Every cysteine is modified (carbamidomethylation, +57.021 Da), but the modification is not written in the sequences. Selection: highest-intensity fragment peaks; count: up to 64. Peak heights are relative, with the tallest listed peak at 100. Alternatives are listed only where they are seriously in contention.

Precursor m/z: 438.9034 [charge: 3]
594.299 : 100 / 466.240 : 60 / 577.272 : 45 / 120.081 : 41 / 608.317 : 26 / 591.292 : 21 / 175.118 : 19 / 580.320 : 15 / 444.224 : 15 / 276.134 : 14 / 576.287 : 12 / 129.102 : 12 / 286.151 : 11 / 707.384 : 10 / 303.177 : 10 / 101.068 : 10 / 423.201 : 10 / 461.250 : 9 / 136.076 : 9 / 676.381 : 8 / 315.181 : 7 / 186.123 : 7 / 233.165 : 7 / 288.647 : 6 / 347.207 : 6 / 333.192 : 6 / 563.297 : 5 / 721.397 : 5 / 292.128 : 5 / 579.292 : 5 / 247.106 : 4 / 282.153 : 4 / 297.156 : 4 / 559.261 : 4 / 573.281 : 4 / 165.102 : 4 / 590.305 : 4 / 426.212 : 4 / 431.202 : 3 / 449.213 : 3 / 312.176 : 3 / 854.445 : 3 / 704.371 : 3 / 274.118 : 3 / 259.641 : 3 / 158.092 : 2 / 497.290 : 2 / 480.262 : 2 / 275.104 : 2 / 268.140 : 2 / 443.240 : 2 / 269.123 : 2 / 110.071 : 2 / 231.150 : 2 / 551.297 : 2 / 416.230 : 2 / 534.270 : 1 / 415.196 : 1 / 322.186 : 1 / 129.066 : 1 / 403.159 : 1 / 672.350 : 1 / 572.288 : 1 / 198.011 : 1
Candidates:
- GKFQFIQYQR (0.99)
Elemental formula: C62H91N17O15 | Theoretical neutral mass: 1313.6881 Da | Mass error: +0.2 ppm | Intensity explained: 79% | Backbone bonds with an ion: 8 of 9 | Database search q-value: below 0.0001 | Observed mass: 1313.688 Da | Order not fixed by the main ion series: G1-K2
Interpreted peaks:
y1: 175.118
y2: 303.177
y3: 466.240
y4: 594.299
y5: 707.384
y6: 854.445
b2: 186.123
b3: 333.192
b4: 461.250
b5: 608.317
b6: 721.397
y1-17: 158.092
y2-17: 286.151
y3-17: 449.213
y4-18: 576.287
y4-17: 577.272
b3-18: 315.181
b4-18: 443.240
b4-17: 444.224
b5-18: 590.305
b5-17: 591.292
b6-17: 704.371
b7-18^2+: 416.230
a5: 580.320
internal FQ: 276.134
internal QY: 292.128
internal FQF: 423.201
internal KFQF: 551.297
imm F: 120.081
imm Y: 136.076

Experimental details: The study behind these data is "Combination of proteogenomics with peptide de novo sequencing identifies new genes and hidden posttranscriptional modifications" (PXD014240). Taxon: Sordaria macrospora. Conditions of this sample: strain: R19027 (wild type); genotype: wild type; genome: PRJNA391581; material: mycelium; time: 7 days; medium: BMM liquid medium; method: trypsin digestion, pH 8. Digestion enzyme: trypsin.